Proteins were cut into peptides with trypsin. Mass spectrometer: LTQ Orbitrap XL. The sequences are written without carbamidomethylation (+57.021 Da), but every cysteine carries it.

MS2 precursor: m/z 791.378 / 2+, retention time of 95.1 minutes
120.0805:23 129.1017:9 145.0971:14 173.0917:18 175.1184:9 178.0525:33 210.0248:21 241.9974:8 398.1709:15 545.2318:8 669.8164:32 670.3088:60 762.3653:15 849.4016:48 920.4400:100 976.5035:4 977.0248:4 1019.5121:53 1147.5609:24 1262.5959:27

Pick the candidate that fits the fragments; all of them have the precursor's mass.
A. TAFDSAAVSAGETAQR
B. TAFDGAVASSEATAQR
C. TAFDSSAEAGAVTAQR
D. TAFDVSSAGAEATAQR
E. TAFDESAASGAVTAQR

TAFDGAVASSEATAQR, option B.

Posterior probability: 0.99
Fragment assignments: y1 +R 175.12, y7 762.37, y8 +S 849.40, y9 +A 920.44, y10 +V 1019.51, y12 +GA 1147.56, y13 +D 1262.60, b2 +TA 173.09, b6-H2O 545.23, a2 145.10, imm. F 120.08